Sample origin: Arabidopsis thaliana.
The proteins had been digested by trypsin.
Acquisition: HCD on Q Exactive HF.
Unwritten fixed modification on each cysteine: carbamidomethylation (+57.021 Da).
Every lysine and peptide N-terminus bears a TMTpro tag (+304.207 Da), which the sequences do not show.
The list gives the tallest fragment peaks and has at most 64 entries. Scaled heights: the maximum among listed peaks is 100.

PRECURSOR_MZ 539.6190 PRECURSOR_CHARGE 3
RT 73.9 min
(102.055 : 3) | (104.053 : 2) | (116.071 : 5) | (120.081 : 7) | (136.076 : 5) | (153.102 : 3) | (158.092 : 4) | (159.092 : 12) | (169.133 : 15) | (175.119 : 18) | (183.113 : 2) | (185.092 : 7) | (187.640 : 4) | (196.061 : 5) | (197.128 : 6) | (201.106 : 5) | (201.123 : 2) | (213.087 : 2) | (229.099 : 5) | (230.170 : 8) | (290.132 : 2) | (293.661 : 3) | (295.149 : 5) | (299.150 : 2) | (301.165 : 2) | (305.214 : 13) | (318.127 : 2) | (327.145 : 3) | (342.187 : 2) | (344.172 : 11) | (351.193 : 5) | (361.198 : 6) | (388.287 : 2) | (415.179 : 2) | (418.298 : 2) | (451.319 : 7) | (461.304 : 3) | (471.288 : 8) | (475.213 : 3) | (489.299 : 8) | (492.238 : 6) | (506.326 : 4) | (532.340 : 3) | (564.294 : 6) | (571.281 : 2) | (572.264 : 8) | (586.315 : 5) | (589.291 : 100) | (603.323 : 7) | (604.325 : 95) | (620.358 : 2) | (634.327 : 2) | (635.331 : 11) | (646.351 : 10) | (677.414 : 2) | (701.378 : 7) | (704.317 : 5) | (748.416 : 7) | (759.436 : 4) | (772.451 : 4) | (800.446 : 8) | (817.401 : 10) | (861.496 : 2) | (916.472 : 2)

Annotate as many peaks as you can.
175.119 = y1 +R; 361.198 = y2 +W; 492.238 = y3 +M; 589.291 = y4 +P; 295.149 = y4++; 704.317 = y5 +D; 817.401 = y6 +L; 916.472 = y7 +V; 489.299 = b2 +PS; 604.325 = b3 +D; 701.378 = b4 +P; 800.446 = b5 +V; 158.092 = y1-NH3; 344.172 = y2-NH3; 475.213 = y3-NH3; 571.281 = y4-H2O; 572.264 = y4-NH3; 471.288 = b2-H2O; 586.315 = b3-H2O; 461.304 = a2; 772.451 = a5; 169.133 = int. PV-CO; 185.092 = int. DP-CO; 197.128 = int. PV; 201.106 = int. PM-CO; 213.087 = int. DP; 229.099 = int. PM; 290.132 = int. MW-CO; 318.127 = int. MW; 415.179 = int. PMW; 104.053 = imm. M; 159.092 = imm. W; 305.214 = intact tag

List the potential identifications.
PSDPVLDPMWR
Estimated probability: 0.99

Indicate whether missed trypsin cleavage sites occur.
It has none.

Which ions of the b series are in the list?
b2, b3, b4 and b5.

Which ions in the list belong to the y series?
y1, y2, y3, y4, y5, y6 and y7.